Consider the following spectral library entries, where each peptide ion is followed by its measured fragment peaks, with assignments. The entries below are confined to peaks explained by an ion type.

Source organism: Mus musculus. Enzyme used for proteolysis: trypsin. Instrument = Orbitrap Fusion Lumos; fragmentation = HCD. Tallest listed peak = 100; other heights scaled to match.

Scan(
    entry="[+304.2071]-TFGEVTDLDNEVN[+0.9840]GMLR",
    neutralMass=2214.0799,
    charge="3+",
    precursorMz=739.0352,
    peaks=[(102.0551, 8, "immonium E"), (120.0809, 7, "immonium F"), (175.1191, 26, "y1"), (183.1130, 11, "int. VT-H2O"), (187.0715, 9, "int. GE"), (199.0715, 4, "int. TD-H2O"), (201.1235, 16, "int. VT"), (217.0822, 11, "int. TD"), (226.0827, 5, "int. NE-H2O"), (229.1186, 11, "int. EV"), (230.0777, 5, "int. DN"), (244.0934, 7, "int. NE"), (271.1768, 9, "y2-NH3"), (288.2038, 8, "y2"), (304.0969, 6, "int. N[+0.9840]GM"), (305.2145, 5, "cleaved tag"), (343.1621, 4, "int. LDN"), (359.1195, 5, "int. DNE"), (406.2630, 25, "b1"), (419.2427, 6, "y3"), (445.1945, 7, "int. EVTD"), (459.2379, 5, "y4-NH3"), (476.2658, 100, "y4"), (553.3317, 25, "b2"), (574.2662, 15, "y5-NH3"), (591.2932, 98, "y5"), (610.3534, 37, "b3"), (690.3618, 65, "y6"), (801.3912, 7, "y7-H2O"), (810.4704, 9, "a5"), (819.4061, 16, "y7"), (838.4644, 54, "b5"), (916.4216, 7, "y8-NH3"), (921.5005, 4, "b6-H2O"), (933.4478, 33, "y8"), (939.5133, 13, "b6"), (1031.4491, 14, "y9-NH3"), (1036.5323, 6, "b7-H2O"), (1048.4747, 45, "y9"), (1054.5393, 59, "b7"), (1144.5309, 4, "y10-NH3"), (1161.5552, 12, "y10"), (1167.6261, 5, "b8"), (1276.5791, 11, "y11"), (1282.6488, 8, "b9"), (1377.6359, 8, "y12")]
)
Confidence in the match: almost certain

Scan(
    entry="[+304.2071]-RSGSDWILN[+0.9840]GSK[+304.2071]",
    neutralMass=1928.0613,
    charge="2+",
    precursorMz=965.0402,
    peaks=[(305.2145, 8, "cleaved tag"), (451.3192, 8, "y1"), (461.3171, 5, "b1"), (520.3549, 3, "a2"), (538.3499, 4, "y2"), (595.3743, 52, "y3"), (667.8551, 6, "b9(2+)"), (692.3978, 3, "b4"), (710.4034, 18, "y4"), (790.4039, 14, "b5-NH3"), (807.4290, 88, "b5"), (823.4836, 7, "y5"), (956.0358, 6, "precursor-H2O(2+)"), (956.5272, 7, "precursor-NH3(2+)"), (976.4774, 4, "b6-NH3"), (1078.5968, 8, "a7"), (1089.5721, 4, "b7-NH3"), (1106.5979, 9, "b7"), (1122.6467, 9, "y7"), (1191.6820, 13, "a8"), (1202.6538, 4, "b8-NH3"), (1219.6808, 13, "b8"), (1220.6648, 5, "y8-NH3"), (1237.6846, 10, "y8"), (1316.7102, 5, "b9-H2O"), (1317.6820, 8, "b9-NH3"), (1334.7041, 100, "b9")]
)
Confidence in the match: almost certain

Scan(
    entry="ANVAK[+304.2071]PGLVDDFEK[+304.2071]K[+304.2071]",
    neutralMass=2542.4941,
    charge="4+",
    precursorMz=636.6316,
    peaks=[(268.1663, 35, "int. PGL"), (305.2153, 13, "cleaved tag"), (367.2347, 11, "int. PGLV"), (442.3160, 13, "y2(2+)"), (443.2785, 12, "b6(2+)"), (451.3210, 28, "y1"), (482.2624, 11, "int. PGLVD"), (506.8376, 14, "y3(2+)"), (580.3721, 38, "y4(2+)"), (586.0112, 26, "y10(3+)"), (597.2892, 7, "int. PGLVDD"), (692.8945, 4, "b11(2+)"), (695.3991, 62, "y6(2+)"), (744.9338, 45, "y7(2+)"), (788.4976, 37, "b5"), (801.4691, 16, "y8(2+)"), (829.9869, 33, "y9(2+)"), (869.5069, 5, "y10-H2O(2+)"), (878.5135, 100, "y10(2+)"), (883.6257, 4, "y2")]
)
Confidence in the match: almost certain

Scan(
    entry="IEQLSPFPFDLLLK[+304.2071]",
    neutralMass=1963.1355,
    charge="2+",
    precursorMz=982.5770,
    peaks=[(101.0710, 25, "immonium Q"), (120.0808, 8, "immonium F"), (157.0971, 4, "int. SP-CO"), (173.1286, 7, "int. LS-CO"), (185.0922, 5, "int. SP"), (201.1236, 9, "int. LS"), (214.1550, 13, "int. QL-CO"), (215.1392, 15, "a2"), (217.1336, 35, "int. PF-CO"), (225.1235, 8, "b2-H2O"), (240.0979, 22, "int. EQ-H2O"), (242.1500, 16, "int. QL"), (243.1341, 34, "b2"), (245.1287, 25, "int. PF"), (258.1086, 21, "int. EQ"), (305.2145, 9, "cleaved tag"), (311.1715, 12, "int. QLS-H2O"), (314.1497, 4, "int. SPF-H2O"), (329.1822, 14, "int. QLS"), (332.1606, 8, "int. SPF"), (353.1822, 10, "b3-H2O"), (360.1555, 55, "int. PFD"), (371.1927, 62, "b3"), (445.2451, 14, "int. LSPF"), (451.3202, 100, "y1"), (458.2253, 6, "int. EQLS"), (473.2397, 31, "int. PFDL"), (484.2773, 6, "b4"), (553.2990, 4, "b5-H2O"), (564.4044, 85, "y2"), (571.3099, 5, "b5"), (575.3629, 5, "y7(2+)"), (575.8650, 5, "y7(2+) iso1"), (586.3246, 17, "int. PFDLL"), (604.2775, 9, "int. PFPFD"), (677.4888, 48, "y3"), (699.4095, 5, "int. PFDLLL"), (717.3620, 5, "int. PFPFDL"), (790.5734, 31, "y4"), (905.6000, 20, "y5"), (1052.6691, 6, "y6"), (1053.6724, 7, "y6 iso1"), (1149.7208, 41, "y7"), (1150.7241, 54, "y7 iso1"), (1296.7941, 4, "y8"), (1393.8430, 13, "y9")]
)
Confidence in the match: almost certain